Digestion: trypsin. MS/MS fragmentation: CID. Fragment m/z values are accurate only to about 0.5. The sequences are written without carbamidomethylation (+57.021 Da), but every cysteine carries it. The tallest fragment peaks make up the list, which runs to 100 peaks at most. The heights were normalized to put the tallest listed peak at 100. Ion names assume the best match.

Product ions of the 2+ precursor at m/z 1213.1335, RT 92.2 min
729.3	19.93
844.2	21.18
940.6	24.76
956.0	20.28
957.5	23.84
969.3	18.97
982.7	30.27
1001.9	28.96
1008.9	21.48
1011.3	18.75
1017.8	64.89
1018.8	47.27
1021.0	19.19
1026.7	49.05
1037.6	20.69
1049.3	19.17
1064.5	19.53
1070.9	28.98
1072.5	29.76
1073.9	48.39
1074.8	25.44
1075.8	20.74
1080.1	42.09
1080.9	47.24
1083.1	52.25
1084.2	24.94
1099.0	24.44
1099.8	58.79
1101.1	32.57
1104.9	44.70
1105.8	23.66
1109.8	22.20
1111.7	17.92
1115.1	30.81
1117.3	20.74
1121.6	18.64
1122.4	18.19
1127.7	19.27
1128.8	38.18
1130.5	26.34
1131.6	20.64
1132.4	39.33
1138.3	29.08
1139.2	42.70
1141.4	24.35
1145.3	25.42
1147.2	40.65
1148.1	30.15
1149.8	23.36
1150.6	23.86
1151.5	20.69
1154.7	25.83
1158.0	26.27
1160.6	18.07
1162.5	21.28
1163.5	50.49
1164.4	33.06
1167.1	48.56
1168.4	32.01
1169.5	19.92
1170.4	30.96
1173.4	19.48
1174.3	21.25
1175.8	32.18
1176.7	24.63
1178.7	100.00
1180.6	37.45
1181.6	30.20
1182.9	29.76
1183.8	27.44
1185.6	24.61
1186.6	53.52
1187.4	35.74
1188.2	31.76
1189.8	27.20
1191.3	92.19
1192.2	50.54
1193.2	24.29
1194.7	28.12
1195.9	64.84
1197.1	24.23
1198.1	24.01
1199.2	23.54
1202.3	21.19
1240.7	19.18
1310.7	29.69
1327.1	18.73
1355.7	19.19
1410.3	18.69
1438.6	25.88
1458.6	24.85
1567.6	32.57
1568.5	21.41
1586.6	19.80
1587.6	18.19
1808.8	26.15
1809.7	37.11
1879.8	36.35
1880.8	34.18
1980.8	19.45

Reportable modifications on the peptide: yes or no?
The answer is no.

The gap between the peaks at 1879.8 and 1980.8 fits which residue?
Here the gap is 101.0, a match for threonine (T) with its residue mass of 101.0.

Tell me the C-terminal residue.
That is asparagine (N).

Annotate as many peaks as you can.
y11 1186.6 | b20(2+) 1147.2 | b16 1879.8 | y11 iso1 1187.4 | b16 iso1 1880.8 | b13 1567.6 | b11 1310.7 | b15 1808.8 | b12 1438.6 | b13 iso1 1568.5 | y13(2+) 729.3 | b17 1980.8

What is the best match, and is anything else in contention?
IQLLEEELDRAQEQLATALQN - 98%